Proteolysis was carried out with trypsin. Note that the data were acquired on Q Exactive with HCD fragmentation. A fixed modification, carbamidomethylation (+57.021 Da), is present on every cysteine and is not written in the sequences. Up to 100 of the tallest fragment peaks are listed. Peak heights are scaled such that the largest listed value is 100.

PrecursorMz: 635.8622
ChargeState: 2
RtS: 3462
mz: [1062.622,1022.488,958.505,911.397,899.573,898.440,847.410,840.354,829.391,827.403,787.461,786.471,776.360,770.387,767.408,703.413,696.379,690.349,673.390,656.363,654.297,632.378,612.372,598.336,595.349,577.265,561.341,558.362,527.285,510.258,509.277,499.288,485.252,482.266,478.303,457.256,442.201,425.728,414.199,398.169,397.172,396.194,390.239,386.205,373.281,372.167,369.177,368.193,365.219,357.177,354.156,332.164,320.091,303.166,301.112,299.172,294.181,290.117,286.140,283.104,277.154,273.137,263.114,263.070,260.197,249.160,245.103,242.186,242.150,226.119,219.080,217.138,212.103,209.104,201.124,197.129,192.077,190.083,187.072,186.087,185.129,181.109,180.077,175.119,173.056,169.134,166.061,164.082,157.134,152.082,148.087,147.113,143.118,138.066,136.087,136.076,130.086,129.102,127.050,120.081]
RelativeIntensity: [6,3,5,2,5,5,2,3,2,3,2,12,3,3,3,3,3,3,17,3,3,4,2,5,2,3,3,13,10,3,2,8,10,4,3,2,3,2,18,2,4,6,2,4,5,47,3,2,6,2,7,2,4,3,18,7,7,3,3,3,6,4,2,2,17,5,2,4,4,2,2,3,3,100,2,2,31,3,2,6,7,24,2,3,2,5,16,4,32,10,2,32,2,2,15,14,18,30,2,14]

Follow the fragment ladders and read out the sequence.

For precursor m/z 635.8622 and charge 2+: neutral mass 1269.710 Da.

y ladder (C-terminus first), start = water + proton (19.018):
y1 147.113: +128.095 = K
y2 260.197: +113.084 = L/I
y3 373.281: +113.084 = L/I
y5 558.362: +185.081 = a gap consistent with A + N, or G + Q
y6 673.390: +115.028 = perhaps D
y7 786.471: +113.081 = L/I
y9 1062.622: +276.151 = a gap consistent with L/I + Y
Delta mass, final y ion to intact peptide (MH+): 208.10 = a gap consistent with A + H

In the b series, reading runs from the N-terminus and begins at a proton (1.007):
b2 209.104: +208.097 = a gap consistent with A + H
b3 372.167: +163.063 = Y
b4 485.252: +113.085 = L/I
b5 598.336: +113.084 = L/I
b7 770.387: +172.051 = a gap consistent with D + G
b8 898.440: +128.053 = Q
Going from the last b ion to the whole peptide (MH+ minus water): 354.27 = an unassigned stretch

Joining the ladders at b 770.387 and y 558.362: 57.02 = G

Putting the steps together: (208.097 Da)YLL(115.028 Da)GQLLK. This is not a full sequence. I and L are not distinguished.

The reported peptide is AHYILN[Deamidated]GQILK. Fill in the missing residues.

- AH: calculated 208.096, observed 208.097
- N[Deamidated]: calculated 115.027, observed 115.028
Its calculated mass is 1269.708 Da, and the precursor gives 1269.710.

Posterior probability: 99%
Fragment assignments: 129.102 is y1-18, 130.086 is y1-17, 136.076 is immonium Y, 147.113 is y1, 173.056 is internal N[Deamidated]G, 181.109 is a2, 186.087 is internal GQ, 209.104 is b2, 242.150 is internal QI, 242.186 is y2-18, 249.160 is internal YI-28, 260.197 is y2, 277.154 is internal YI, 286.140 is internal LN[Deamidated]G, 299.172 is internal GQI, 301.112 is internal N[Deamidated]GQ, 354.156 is b3-18, 372.167 is b3, 373.281 is y3, 390.239 is internal YIL, 414.199 is internal LN[Deamidated]GQ, 457.256 is a4, 485.252 is b4, 558.362 is y5, 598.336 is b5, 656.363 is y6-17, 673.390 is y6, 770.387 is b7, 786.471 is y7, 898.440 is b8, 1062.622 is y9